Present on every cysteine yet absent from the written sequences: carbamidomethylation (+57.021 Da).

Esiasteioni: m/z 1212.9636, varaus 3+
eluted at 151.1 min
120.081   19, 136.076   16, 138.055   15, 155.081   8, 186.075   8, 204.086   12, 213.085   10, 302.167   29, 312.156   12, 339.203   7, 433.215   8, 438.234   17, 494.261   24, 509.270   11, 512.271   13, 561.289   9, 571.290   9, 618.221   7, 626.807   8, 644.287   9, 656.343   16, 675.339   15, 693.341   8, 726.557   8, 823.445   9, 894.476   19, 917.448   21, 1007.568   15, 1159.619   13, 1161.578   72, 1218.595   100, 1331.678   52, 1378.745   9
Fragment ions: 120.081 (imm F), 136.076 (imm Y), 155.081 (int(GP)), 213.085 (b2-H2O), 302.167 (a3), 312.156 (b3-H2O), 438.234 (y4), 509.270 (y5), 512.271 (b5-H2O), 656.343 (y6), 675.339 (b6-H2O), 693.341 (b6), 917.448 (y9), 1161.578 (y11), 1218.595 (y12), 1331.678 (y13)
Call: ETVSLYPFQIHSIALSTFASLIGPFGGFFASGFK
Match confidence: low

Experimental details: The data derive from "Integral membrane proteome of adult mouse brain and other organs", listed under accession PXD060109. The biological material was derived from Mus musculus. Recorded for this sample: genotype: wild type; material: bladder; extract: integral membrane fraction (carbonate-extracted); time: adult. The peptides come from proteins digested with trypsin.